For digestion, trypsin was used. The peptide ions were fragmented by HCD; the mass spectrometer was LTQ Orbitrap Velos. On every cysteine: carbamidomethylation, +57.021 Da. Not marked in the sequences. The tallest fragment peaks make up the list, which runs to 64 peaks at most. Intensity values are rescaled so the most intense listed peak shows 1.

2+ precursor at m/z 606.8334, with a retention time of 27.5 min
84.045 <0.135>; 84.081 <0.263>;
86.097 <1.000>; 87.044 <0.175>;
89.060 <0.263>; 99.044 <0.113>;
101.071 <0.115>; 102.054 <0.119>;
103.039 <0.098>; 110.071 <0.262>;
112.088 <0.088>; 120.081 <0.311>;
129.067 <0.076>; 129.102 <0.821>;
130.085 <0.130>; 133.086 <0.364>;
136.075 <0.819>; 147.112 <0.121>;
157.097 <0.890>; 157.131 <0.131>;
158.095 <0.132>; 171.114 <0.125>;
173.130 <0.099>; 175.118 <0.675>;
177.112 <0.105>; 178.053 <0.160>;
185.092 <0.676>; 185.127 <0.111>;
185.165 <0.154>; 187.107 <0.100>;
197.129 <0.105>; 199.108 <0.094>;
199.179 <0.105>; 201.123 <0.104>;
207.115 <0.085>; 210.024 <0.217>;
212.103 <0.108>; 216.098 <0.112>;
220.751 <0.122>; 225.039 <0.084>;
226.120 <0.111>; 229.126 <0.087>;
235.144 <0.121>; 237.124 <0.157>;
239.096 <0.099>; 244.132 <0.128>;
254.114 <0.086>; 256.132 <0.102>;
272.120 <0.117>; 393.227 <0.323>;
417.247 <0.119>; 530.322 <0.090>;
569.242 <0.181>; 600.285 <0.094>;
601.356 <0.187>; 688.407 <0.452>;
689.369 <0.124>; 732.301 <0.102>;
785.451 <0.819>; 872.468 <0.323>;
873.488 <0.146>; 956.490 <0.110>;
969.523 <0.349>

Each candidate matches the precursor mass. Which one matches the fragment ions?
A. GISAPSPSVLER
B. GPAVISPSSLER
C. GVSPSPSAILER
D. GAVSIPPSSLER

The peptide is GVSPSPSAILER (C). Matched fragment ions of the b and y series: 3 for A, 3 for B, 11 for C and 3 for D.

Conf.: secure
Fragment annotation: 86.10: immonium L/I; 157.10: b2; 129.10: a2; 785.45: y7; 185.09: internal SP; 175.12: y1; 688.41: y6; 969.52: y9; 393.23: y7++; 872.47: y8; 601.36: y5; 84.05: immonium E-H2O; 158.10: y1-NH3; 244.13: b3; 417.25: y3; 102.05: immonium E; 185.13: internal AI; 226.12: b3-H2O; 187.11: internal VS; 530.32: y4